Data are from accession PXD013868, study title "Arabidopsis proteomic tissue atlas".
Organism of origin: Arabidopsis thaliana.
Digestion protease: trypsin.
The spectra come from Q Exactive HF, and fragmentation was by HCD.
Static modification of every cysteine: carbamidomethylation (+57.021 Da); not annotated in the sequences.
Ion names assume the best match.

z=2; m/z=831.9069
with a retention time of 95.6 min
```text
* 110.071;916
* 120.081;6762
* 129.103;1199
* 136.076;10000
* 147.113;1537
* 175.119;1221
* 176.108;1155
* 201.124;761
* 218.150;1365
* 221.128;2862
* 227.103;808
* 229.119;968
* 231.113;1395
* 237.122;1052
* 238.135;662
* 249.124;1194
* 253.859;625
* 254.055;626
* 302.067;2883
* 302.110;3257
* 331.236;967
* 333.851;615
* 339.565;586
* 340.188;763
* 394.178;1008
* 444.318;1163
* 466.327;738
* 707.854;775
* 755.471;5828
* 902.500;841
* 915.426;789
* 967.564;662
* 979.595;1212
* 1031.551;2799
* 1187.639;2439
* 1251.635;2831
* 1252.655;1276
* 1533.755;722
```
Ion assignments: 147.11 (y_1), 218.15 (y_2), 331.24 (y_3), 444.32 (y_4), 755.47 (y_7), 902.50 (y_8), 1031.55 (y_9), 1251.64 (y_11), 707.85 (y_12^2), 249.12 (b_2), 129.10 (y_1-18), 201.12 (y_2-17), 1187.64 (y_11-64), 231.11 (b_2-18), 394.18 (b_3-18), 221.13 (a_2), 229.12 (internal-DI), 120.08 (immonium F), 136.08 (immonium Y)
Peptide matches: {"FTYGYEM(ox)PVDILAK": 0.99}
Theoretical neutral mass: 1661.8011 Da | Matched intensity: 69% | Bond coverage: 9 of 13 | Residues whose order the peaks leave open: F1-T2, G4-Y5, P8-D10